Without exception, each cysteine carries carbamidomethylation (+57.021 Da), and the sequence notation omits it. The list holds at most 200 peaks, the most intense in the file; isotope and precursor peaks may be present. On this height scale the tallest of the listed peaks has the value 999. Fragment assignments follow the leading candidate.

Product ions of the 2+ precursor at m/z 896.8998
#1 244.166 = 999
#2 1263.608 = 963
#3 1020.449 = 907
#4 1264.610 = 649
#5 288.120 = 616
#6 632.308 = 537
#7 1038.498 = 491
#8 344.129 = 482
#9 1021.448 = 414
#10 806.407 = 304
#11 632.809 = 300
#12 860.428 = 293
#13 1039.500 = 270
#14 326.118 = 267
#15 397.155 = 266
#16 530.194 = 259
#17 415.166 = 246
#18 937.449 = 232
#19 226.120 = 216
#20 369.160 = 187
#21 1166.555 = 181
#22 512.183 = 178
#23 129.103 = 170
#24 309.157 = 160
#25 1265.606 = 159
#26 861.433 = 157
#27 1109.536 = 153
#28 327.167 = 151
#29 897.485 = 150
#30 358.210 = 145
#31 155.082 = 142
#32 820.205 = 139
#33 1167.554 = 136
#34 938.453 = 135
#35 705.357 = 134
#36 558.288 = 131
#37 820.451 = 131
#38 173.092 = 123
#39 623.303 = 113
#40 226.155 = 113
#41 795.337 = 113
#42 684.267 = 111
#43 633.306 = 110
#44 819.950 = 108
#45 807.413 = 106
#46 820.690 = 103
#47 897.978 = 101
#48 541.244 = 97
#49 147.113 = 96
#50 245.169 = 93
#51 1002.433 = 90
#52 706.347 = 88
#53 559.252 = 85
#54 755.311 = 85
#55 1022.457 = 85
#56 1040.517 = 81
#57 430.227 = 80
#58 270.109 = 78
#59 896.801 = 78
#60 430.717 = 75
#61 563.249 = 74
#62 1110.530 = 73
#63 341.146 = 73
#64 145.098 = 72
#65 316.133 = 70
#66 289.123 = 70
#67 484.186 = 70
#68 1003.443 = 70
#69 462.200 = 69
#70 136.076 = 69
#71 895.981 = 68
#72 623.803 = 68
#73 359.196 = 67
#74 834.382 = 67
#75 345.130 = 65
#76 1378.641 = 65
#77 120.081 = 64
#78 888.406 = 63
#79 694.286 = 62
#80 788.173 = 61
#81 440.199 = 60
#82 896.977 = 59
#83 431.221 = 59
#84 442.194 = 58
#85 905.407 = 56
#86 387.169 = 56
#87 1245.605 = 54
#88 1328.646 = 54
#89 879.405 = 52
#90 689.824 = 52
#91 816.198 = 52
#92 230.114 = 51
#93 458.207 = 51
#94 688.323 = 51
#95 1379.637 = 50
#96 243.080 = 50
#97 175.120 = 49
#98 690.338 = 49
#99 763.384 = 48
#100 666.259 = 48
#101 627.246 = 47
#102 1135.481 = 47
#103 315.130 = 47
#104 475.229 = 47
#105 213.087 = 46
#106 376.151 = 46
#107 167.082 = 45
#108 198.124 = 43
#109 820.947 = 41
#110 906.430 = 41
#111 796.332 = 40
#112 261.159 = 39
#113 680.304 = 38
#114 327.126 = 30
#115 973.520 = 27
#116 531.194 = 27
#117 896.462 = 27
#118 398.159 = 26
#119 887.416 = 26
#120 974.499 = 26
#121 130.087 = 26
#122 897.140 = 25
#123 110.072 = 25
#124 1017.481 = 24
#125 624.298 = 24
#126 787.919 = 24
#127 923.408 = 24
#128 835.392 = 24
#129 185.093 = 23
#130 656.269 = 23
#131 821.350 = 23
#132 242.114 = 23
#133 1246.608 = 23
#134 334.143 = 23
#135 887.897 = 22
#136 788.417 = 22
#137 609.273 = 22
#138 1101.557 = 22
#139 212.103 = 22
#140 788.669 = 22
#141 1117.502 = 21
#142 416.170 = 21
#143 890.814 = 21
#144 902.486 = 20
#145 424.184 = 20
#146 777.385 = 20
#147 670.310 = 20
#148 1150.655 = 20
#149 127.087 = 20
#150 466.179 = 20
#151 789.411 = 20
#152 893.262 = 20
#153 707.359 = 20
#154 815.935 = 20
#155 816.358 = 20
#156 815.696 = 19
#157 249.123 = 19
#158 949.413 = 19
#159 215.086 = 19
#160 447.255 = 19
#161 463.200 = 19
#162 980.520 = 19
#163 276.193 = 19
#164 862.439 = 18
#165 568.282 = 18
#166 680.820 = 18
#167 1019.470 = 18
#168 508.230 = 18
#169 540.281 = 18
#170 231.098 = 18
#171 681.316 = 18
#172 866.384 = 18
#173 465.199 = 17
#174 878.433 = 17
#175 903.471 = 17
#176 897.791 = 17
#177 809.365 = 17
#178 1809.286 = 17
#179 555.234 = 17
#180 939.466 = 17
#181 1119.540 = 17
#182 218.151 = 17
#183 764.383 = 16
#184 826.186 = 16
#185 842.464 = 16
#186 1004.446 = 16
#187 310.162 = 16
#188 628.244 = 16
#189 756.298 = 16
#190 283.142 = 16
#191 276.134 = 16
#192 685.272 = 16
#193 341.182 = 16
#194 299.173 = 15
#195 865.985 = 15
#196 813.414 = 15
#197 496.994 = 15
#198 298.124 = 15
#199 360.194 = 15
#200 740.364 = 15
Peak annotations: 147.113 is y1 +K | 244.166 is y2 +P | 359.196 is y3 +D | 430.227 is y4 +A | 558.288 is y5 +Q | 705.357 is y6 +F | 806.407 is y7 +T | 937.449 is y8 +M | 1038.498 is y9 +T | 1109.536 is y10 +A | 1166.555 is y11 +G | 1263.608 is y12 +P | 632.308 is y12²⁺ | 1378.641 is y13 +D | 689.824 is y13²⁺ | 243.080 is b2 +[-17.0265]-QM | 344.129 is b3 +T | 415.166 is b4 +A | 530.194 is b5 +D | 627.246 is b6 +P | 684.267 is b7 +G | 755.311 is b8 +A | 129.103 is y1-H2O | 130.087 is y1-NH3 | 226.155 is y2-H2O | 341.182 is y3-H2O | 540.281 is y5-H2O | 1245.605 is y12-H2O | 623.303 is y12-H2O²⁺ | 680.820 is y13-H2O²⁺ | 326.118 is b3-H2O | 397.155 is b4-H2O | 512.183 is b5-H2O | 666.259 is b7-H2O | 215.086 is a2 | 316.133 is a3 | 387.169 is a4 | 656.269 is a7 | 887.897 is p-H2O²⁺ | 127.087 is internal PG-CO | 145.098 is internal TA-CO | 155.082 is internal PG | 173.092 is internal TA | 185.093 is internal DP-CO | 212.103 is internal GAT-H2O | 213.087 is internal DP | 226.120 is internal PGA | 230.114 is internal GAT | 249.123 is internal TF | 270.109 is internal DPG | 276.134 is internal FQ | 288.120 is internal TAD | 315.130 is internal QAD | 327.167 is internal PGAT | 334.143 is internal TMT | 341.146 is internal ADPG | 458.207 is internal PGATM | 462.200 is internal FQAD | 120.081 is immonium F | 245.169 is y2 M+1 | 289.123 is internal TAD M+1 | 345.130 is b3 M+1 | 398.159 is b4-H2O M+1 | 416.170 is b4 M+1 | 463.200 is internal FQAD M+1 | 531.194 is b5 M+1 | 623.803 is y12-H2O²⁺ M+1 | 628.244 is b6 M+1 | 632.809 is y12²⁺ M+1 | 633.306 is y12²⁺ M+2 | 681.316 is y13-H2O²⁺ M+1 | 685.272 is b7 M+1 | 807.413 is y7 M+1 | 938.453 is y8 M+1 | 1039.500 is y9 M+1 | 1167.554 is y11 M+1 | 1246.608 is y12-H2O M+1 | 1264.610 is y12 M+1 | 1265.606 is y12 M+2 | 1379.637 is y13 M+1
Matches:
1. [-17.0265]-QMTADPGATMTFQADPK (99%)
Chemical formula: C76H117N19O27S2 | Calculated mass: 1791.7808 Da | Protein: Meiotic recombination protein DMC1/LIM15 homolog (DMC1, Q14565) | Species: Homo sapiens | Observed mass: 1791.785 Da

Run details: Derived from Homo sapiens. Fragmentation mode: HCD.